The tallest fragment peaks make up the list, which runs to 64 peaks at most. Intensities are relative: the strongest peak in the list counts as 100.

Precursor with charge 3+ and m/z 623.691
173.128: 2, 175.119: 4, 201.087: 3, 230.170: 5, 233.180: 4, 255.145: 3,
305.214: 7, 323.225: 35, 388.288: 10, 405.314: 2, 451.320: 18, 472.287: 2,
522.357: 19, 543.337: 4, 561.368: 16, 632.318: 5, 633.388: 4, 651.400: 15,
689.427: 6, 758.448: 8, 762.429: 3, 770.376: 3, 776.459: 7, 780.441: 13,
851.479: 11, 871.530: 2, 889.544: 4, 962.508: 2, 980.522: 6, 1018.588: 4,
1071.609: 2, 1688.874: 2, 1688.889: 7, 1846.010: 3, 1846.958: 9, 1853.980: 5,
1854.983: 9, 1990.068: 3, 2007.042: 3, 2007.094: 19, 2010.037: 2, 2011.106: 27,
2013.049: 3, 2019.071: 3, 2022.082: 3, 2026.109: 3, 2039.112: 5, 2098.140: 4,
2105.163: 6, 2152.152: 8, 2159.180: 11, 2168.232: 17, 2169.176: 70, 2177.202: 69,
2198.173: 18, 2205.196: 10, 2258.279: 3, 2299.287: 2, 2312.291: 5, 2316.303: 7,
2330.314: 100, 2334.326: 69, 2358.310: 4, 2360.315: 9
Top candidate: K[TMTpro]QQSLEAEEAK[TMTpro], high
Modifications: a TMTpro tag on K1 and a TMTpro tag on K11
Calculated mass: 1868.0500 Da
Explained intensity: 20%
Bond coverage: 9 of 10
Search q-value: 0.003
Species: Rattus norvegicus
Measured neutral mass: 1868.051 Da
Order not shown by the fragments: K1-Q2
Fragment matches: {"y1": 451.320, "y2": 522.357, "y3": 651.400, "y4": 780.441, "y5": 851.479, "y6": 980.522, "b2": 561.368, "b3": 689.427, "b4": 776.459, "b5": 889.544, "b6": 1018.588, "y3-H2O": 633.388, "y4-H2O": 762.429, "y6-H2O": 962.508, "b4-H2O": 758.448, "b5-H2O": 871.530, "b7-H2O": 1071.609, "a1": 405.314, "cleaved tag": 305.214}

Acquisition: The sample was taken from Rattus norvegicus. The sample: material: hippocampus; time: aged (70 weeks old at start); tmt mix: ethanol gavage and water gavage rats; fraction: 14. Digestion of the proteins employed trypsin. The instrument was Q Exactive HF.